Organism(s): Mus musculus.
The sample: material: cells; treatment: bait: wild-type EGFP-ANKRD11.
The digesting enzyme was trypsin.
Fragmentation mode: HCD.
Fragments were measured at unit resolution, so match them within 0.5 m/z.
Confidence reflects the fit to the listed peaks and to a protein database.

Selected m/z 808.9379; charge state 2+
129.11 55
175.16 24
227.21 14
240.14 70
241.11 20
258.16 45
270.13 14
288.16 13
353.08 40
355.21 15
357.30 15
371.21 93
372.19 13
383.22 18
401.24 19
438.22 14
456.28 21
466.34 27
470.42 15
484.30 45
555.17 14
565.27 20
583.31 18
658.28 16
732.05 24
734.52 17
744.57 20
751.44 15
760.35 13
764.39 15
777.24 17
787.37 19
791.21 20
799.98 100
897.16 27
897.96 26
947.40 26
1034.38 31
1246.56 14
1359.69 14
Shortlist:
1. EKLIVSC[+57.0215]EQEILR [99%]
Formula: C69H121N19O23S
Precursor error: +0.6 ppm
Protein's organism: Mus musculus
Precursor neutral mass: 1615.861 Da
Residues the ladder does not order: Q9-E10
Matched peaks: 175.16 [y1], 240.14 [b2-18], 258.16 [b2], 270.13 [y2-18], 288.16 [y2], 353.08 [b3-18], 371.21 [b3], 372.19 [b3 M+1], 383.22 [y3-18], 401.24 [y3], 456.28 [a4], 466.34 [b4-18], 484.30 [b4], 565.27 [b5-18], 583.31 [b5], 658.28 [y5], 744.57 [y12^2], 787.37 [y6], 799.98 [prec-18^2], 947.40 [y7], 1034.38 [y8], 1246.56 [y10], 1359.69 [y11]